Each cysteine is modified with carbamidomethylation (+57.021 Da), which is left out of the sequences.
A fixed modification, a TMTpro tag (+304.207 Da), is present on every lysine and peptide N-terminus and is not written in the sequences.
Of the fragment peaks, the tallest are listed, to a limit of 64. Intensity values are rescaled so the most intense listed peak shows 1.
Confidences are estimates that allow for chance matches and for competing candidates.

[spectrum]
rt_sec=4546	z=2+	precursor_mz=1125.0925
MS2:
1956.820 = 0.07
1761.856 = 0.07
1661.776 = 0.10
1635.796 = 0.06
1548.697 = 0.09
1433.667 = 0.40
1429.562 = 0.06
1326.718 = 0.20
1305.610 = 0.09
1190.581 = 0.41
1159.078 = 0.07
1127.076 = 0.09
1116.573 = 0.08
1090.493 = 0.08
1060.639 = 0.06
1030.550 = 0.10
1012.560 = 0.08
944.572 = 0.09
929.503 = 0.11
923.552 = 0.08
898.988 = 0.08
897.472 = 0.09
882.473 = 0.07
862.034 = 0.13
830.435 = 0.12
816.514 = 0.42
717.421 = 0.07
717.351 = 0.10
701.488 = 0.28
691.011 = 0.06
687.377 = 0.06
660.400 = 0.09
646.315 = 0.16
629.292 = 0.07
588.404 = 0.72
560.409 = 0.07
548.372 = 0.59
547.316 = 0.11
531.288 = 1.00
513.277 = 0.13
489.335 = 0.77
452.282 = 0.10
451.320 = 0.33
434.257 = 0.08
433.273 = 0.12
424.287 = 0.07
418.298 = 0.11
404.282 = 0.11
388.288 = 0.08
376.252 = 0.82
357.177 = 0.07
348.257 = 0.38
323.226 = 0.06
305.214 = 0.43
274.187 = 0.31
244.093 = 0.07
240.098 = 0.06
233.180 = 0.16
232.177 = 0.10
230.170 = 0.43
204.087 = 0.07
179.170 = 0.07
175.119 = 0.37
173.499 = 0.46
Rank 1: ALVLDQDCTVLADQEVR (99%)
PTMs: only the fixed ones
Formula: C89[13C]7H162N24[15N]2O33S
Explained intensity: 62%
Backbone bonds with an ion: 15 of 16
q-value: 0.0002
Protein: Regulator of G-protein signaling 14 (Rgs14, O08773)
Residues: 351-367
Order taken from the database: Q14-E15
Ions assigned:
175.119  y1
244.093  int(DQ)
274.187  y2
305.214  cleaved tag
348.257  a1
357.177  int(LDQ)
376.252  b1
489.335  b2
513.277  y4-H2O
531.288  y4
560.409  a3
588.404  b3
629.292  y5-NH3
646.315  y5
701.488  b4
717.351  y6
816.514  b5
830.435  y7
929.503  y8
944.572  b6
1030.550  y9
1116.573  prec-NH3++
1190.581  y10
1305.610  y11
1433.667  y12
1548.697  y13
1661.776  y14

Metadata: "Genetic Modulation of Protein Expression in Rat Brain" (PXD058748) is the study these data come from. organism=Rattus norvegicus. Sample conditions: material: whole brain. The protease used was trypsin. Recorded with HCD fragmentation (instrument: Orbitrap Fusion).